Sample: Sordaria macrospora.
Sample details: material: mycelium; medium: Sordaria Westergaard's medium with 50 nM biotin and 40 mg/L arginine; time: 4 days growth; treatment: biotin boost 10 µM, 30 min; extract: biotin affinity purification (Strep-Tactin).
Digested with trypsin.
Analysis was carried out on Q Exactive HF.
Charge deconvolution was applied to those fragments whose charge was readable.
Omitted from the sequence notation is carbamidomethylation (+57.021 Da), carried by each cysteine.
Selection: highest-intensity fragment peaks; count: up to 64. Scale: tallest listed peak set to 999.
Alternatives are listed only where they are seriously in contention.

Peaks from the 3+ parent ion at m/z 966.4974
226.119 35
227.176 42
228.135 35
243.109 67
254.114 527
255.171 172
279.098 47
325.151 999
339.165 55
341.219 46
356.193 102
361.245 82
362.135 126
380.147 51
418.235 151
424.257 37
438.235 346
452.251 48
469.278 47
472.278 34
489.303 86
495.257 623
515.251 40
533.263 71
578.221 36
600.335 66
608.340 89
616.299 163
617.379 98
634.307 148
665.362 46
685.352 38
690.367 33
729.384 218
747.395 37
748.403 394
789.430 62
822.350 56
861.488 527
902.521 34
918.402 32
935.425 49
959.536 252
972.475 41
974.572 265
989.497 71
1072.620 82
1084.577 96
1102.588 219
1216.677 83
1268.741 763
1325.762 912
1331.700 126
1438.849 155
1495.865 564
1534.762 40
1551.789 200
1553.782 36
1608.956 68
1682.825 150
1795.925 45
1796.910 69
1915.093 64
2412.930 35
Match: [+27.9949]-LLYDTLQNILMGYDNQIIMQQTLK, 0.80
Labelled peaks: 361.245 -> y3, 489.303 -> y4, 748.403 -> y6, 861.488 -> y7, 974.572 -> y8, 1216.677 -> y10, 1331.700 -> y11, 1551.789 -> y13, 1682.825 -> y14, 1795.925 -> y15, 255.171 -> b2, 418.235 -> b3, 533.263 -> b4, 634.307 -> b5, 747.395 -> b6, 989.497 -> b8, 1102.588 -> b9, 472.278 -> y4-17, 600.335 -> y5-17, 1534.762 -> y13-17, 515.251 -> b4-18, 616.299 -> b5-18, 729.384 -> b6-18, 972.475 -> b8-17, 1084.577 -> b9-18, 227.176 -> a2, 341.219 -> internal-NIL, 356.193 -> internal-LQN, 362.135 -> internal-YDT-18, 380.147 -> internal-YDT, 469.278 -> internal-LQNI